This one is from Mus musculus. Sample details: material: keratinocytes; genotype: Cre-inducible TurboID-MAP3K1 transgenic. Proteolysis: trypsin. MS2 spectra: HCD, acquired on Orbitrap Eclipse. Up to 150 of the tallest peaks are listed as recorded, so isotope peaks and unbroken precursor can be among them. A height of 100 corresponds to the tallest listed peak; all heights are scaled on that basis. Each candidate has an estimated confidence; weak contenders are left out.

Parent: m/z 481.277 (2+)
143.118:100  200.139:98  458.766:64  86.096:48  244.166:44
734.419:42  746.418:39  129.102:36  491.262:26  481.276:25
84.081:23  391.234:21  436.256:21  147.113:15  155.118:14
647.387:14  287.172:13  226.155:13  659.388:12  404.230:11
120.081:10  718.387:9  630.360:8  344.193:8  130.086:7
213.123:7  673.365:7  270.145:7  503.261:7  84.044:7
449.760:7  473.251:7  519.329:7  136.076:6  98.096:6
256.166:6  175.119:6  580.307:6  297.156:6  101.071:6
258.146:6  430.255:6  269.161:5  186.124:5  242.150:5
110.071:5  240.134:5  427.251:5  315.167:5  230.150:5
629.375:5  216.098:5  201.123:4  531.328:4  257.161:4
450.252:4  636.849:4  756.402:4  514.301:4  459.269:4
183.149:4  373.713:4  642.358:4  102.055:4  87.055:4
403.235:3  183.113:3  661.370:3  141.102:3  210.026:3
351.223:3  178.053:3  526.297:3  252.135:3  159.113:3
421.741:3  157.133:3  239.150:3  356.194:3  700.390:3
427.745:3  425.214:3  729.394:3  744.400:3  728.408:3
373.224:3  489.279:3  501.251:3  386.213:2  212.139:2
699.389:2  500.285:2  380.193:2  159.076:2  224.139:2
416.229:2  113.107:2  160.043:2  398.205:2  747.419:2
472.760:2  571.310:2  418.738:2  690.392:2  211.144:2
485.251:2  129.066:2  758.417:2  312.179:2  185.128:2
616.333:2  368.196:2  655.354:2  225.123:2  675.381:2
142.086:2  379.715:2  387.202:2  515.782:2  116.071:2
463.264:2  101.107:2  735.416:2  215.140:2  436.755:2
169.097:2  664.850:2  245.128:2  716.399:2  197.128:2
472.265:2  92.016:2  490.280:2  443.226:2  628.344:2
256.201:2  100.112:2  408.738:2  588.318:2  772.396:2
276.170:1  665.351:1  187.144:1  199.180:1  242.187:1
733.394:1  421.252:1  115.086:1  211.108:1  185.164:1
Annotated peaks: nothing assigned
Possible sequences: none found
Measured neutral mass: 960.539 Da